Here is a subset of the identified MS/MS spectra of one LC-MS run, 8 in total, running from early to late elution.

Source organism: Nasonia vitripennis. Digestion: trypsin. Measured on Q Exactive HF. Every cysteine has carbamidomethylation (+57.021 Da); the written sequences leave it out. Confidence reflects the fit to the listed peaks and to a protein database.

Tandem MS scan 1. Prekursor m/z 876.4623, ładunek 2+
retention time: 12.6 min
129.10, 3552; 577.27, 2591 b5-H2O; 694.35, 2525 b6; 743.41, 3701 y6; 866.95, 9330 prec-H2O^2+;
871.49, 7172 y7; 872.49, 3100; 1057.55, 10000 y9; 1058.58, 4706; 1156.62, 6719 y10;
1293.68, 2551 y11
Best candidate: EAEKHVADKPQEITR as its M+1 isotope (90%)
Modifications: none | Calculated monoisotopic mass: 1749.9010 Da | Cleavages seen: 5 of 14 | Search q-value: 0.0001 | Protein: Uncharacterized protein (A0A7M7LJU2) | Position in protein: 244-258 | Observed mass: 1750.910 Da (M+1 peak)

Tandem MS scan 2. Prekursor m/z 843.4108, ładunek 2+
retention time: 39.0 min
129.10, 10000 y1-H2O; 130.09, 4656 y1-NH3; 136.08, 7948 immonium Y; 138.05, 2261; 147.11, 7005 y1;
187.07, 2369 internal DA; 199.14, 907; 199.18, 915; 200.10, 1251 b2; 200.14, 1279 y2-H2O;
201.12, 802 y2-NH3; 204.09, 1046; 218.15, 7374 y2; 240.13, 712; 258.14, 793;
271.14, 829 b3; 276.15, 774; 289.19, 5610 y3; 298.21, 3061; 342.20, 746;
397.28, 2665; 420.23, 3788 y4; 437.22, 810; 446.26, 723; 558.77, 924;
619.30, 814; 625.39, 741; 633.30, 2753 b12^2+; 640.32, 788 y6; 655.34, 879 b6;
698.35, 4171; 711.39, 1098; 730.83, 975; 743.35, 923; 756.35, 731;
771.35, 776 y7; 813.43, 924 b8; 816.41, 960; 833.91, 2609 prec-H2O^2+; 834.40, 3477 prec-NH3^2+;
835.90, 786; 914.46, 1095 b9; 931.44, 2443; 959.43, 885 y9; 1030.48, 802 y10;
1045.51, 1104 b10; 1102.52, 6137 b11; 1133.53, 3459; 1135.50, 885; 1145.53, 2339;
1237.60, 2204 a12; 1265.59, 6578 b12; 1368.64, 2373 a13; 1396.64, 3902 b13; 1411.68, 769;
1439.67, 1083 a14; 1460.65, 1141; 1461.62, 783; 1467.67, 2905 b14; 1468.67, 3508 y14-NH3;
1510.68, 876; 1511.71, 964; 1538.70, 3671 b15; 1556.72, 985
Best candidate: AQALRDASTMGYMAAK as its M+1 isotope (99%)
Modifications: none | Calculated monoisotopic mass: 1683.8073 Da | Cleavages seen: 12 of 15 | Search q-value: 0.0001 | Protein: Heat shock protein 83 (A0A7M7GKI1) | Position in protein: 608-623 | Observed mass: 1684.807 Da (M+1 peak)

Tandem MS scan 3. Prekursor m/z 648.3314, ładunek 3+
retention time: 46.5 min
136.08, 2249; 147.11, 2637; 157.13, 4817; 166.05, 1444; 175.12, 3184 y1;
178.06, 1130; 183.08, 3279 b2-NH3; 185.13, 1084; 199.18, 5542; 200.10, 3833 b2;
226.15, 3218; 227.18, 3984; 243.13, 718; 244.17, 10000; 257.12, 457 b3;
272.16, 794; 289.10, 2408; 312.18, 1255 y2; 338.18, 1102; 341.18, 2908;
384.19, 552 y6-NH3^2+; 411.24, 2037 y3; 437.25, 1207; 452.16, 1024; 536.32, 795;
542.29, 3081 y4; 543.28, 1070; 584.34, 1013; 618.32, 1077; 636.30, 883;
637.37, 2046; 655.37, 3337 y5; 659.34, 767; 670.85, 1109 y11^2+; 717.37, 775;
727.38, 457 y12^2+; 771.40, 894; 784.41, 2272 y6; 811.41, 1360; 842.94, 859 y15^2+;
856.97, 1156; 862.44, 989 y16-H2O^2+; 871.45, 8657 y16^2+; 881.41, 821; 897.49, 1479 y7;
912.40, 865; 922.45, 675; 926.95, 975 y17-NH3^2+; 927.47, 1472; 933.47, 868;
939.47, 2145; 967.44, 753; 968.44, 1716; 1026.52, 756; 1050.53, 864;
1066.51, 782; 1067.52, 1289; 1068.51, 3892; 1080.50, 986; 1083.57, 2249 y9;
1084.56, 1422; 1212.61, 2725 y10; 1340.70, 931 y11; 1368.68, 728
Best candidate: AQGGSSLKEGELELMVHR as its M+2 isotope (99%)
Modifications: none | Calculated monoisotopic mass: 1939.9786 Da | Cleavages seen: 13 of 17 | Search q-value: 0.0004 | Observed mass: 1941.972 Da (M+2 peak)

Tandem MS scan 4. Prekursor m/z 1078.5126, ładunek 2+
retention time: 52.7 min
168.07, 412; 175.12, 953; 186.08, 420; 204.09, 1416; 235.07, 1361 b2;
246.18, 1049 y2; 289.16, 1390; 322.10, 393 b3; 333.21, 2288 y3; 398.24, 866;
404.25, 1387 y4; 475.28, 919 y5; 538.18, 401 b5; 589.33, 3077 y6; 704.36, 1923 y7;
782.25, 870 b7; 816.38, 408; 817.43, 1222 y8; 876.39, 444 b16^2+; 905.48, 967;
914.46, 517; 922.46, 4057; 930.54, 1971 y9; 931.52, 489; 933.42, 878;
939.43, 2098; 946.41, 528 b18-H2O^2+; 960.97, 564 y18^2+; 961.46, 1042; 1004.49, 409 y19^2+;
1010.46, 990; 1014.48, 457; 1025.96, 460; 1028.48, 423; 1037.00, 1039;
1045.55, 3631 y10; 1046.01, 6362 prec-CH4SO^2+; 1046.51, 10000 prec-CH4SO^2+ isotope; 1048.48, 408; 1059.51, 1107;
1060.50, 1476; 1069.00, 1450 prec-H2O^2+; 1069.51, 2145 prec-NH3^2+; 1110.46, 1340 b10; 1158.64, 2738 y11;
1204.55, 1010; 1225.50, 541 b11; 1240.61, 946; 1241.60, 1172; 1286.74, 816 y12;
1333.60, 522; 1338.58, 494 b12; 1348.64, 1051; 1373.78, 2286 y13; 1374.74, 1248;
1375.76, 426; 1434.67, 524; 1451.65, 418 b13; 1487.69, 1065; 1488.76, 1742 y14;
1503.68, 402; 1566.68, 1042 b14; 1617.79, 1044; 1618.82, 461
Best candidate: M[Oxidation]SSSEEDSKIDLLDNAASVK as its M+1 isotope (99%)
Modifications: oxidation on M1 | Calculated monoisotopic mass: 2153.9998 Da | Cleavages seen: 17 of 19 | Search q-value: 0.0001 | Observed mass: 2155.011 Da (M+1 peak)

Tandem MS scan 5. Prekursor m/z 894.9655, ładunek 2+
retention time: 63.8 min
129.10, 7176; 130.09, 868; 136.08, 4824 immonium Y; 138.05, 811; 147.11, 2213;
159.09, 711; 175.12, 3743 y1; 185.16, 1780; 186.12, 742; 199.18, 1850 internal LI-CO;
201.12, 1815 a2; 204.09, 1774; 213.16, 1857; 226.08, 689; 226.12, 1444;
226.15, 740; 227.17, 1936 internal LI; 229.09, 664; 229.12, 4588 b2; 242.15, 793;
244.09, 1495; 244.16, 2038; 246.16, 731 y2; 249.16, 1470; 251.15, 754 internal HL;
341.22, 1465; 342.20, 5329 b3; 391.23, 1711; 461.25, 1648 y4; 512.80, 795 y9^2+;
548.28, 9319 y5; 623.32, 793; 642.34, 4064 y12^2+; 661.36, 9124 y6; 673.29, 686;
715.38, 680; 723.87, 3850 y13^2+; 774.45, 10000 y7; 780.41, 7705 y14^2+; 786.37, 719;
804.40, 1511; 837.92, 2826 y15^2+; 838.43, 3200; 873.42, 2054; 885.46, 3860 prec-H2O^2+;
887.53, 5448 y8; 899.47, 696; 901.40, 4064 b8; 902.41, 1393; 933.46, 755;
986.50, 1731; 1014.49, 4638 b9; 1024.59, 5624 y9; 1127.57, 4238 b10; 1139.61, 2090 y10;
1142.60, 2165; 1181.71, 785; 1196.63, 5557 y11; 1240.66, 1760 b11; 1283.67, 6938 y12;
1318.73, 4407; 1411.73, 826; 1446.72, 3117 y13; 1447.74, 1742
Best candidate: IDLYSGDHLIISTNAR as its M+1 isotope (99%)
Modifications: none | Calculated monoisotopic mass: 1786.9214 Da | Cleavages seen: 14 of 15 | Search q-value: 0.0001 | Protein: Glucosidase II subunit alpha (A0A7M6URH4) | Position in protein: 144-159 | Observed mass: 1787.916 Da (M+1 peak)

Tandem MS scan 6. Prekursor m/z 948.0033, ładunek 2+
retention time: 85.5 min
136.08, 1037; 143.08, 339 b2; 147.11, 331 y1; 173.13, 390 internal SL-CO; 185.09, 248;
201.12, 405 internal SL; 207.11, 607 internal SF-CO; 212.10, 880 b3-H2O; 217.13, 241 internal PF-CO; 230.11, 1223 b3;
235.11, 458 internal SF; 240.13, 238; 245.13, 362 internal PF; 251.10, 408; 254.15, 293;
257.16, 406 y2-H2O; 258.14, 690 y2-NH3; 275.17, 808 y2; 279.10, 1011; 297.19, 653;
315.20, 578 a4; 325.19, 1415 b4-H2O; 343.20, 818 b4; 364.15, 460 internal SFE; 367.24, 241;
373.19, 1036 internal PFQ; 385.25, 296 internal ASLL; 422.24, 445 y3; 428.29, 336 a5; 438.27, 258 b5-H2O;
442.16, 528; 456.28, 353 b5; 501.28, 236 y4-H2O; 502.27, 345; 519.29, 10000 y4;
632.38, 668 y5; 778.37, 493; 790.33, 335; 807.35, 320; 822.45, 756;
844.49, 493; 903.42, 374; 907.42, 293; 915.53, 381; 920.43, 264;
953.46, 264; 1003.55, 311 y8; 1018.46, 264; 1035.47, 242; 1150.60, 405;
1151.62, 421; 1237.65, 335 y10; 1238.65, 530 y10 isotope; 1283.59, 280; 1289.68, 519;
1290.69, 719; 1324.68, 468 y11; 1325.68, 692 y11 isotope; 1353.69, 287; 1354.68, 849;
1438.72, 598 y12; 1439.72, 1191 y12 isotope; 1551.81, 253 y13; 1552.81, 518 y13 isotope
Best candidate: AASLLNSSFEELIPFQK as its M+1 isotope (98%)
Modifications: none | Calculated monoisotopic mass: 1892.9884 Da | Cleavages seen: 12 of 16 | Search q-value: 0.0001 | Protein: DNA replication licensing factor MCM3 (100115910, A0A7M7G1V1) | Position in protein: 60-76 | Observed mass: 1893.992 Da (M+1 peak)

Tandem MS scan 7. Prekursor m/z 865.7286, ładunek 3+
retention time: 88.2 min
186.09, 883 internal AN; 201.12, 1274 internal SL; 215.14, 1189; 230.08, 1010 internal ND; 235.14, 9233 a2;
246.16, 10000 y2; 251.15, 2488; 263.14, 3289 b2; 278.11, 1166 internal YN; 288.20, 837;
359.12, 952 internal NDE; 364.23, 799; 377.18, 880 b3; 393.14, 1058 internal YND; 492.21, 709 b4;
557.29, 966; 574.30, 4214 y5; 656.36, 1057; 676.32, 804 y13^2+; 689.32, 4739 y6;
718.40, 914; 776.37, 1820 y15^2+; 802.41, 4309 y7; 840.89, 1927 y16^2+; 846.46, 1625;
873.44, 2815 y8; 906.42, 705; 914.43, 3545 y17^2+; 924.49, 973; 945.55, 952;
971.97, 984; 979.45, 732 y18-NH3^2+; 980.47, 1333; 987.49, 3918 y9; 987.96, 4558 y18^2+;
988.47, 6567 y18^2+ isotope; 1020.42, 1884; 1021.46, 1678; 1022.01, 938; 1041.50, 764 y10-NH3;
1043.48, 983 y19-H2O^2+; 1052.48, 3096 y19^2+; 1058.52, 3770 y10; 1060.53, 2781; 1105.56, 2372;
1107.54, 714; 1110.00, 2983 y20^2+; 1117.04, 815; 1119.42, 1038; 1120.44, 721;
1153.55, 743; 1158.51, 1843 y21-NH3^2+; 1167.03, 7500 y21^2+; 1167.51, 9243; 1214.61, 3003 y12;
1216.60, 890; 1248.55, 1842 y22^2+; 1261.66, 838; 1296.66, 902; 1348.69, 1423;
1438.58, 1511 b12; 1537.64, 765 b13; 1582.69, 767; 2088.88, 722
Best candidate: VYNDEFFESLDGVANALDNVDAR and a sodium ion in place of a proton (+21.982 Da), position not fixed by the fragments (90%)
Protein: E1 ubiquitin-activating enzyme (A0A7M7T829) | Position in protein: 555-577 | Observed mass: 2594.164 Da

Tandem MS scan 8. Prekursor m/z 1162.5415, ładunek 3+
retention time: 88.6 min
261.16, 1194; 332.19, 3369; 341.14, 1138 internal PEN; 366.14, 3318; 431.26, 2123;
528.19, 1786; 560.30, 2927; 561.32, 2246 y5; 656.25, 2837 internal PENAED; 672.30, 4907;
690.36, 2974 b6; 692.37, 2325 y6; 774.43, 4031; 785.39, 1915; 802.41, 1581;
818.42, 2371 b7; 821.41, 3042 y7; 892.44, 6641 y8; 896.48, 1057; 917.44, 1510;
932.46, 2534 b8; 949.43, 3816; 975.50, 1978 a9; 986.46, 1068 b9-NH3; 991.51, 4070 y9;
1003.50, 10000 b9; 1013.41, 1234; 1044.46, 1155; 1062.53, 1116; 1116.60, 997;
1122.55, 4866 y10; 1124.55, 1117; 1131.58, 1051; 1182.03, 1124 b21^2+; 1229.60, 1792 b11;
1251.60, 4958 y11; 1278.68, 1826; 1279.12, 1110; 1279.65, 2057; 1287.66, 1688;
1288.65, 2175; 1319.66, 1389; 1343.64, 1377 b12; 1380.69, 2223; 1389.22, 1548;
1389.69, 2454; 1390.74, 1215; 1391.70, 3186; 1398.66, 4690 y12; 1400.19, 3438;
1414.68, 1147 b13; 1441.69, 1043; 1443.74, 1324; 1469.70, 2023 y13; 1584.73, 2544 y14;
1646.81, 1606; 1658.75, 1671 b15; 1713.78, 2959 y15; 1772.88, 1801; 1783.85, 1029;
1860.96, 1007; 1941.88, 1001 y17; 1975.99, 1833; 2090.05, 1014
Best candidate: YRAEAVQNAPENAEDIEDAFEMVAEMSEVVK as its M+1 isotope (99%)
Modifications: none | Calculated monoisotopic mass: 3483.5810 Da | Cleavages seen: 20 of 30 | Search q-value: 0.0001 | Observed mass: 3484.603 Da (M+1 peak)